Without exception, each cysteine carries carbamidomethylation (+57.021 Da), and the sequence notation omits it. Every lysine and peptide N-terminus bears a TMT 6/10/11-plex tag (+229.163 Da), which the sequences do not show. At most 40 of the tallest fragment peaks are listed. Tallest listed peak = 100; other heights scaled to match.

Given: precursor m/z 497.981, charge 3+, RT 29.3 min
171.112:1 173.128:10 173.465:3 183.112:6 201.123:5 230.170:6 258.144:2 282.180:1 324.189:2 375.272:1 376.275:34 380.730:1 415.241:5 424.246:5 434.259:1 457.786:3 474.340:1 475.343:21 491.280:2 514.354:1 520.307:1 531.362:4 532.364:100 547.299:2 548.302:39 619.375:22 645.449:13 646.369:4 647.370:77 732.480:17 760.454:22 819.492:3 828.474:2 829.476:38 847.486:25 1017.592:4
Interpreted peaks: {"376.275": "y(1)", "475.343": "y(2)", "532.364": "y(3)", "645.449": "y(4)", "732.480": "y(5)", "434.259": "b(2)", "491.280": "b(3)", "548.302": "b(4)", "647.370": "b(5)", "760.454": "b(6)", "847.486": "b(7)", "1017.592": "b(9)", "514.354": "y(3)-H2O", "829.476": "b(7)-H2O", "520.307": "a(4)", "619.375": "a(5)", "819.492": "a(7)", "171.112": "internal IG", "173.128": "internal LS-CO", "183.112": "internal LS-H2O", "201.123": "internal LS", "258.144": "internal SIG", "230.170": "intact tag"}
Top candidate: GFGGVLSIGVK
Conf.: 99%
Modified residues: only the fixed ones | Formula: C64[13C]8H120N14[15N]2O17 | Share of listed intensity explained: 93% | Cleavages seen: 9 of 10

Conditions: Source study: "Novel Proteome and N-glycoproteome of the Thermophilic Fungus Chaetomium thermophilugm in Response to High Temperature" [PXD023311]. The sample material stems from Thermochaetoides thermophila. Sample conditions: strain: CGMCC 3.17990; material: mycelium; medium: CCM medium; time: 3 days growth; temperature: 30, 50 and 55 °C mixed in one TMT set; fraction: 15. Peptides were generated by digestion with trypsin. Precursors were fragmented using HCD; instrument: Q Exactive Plus.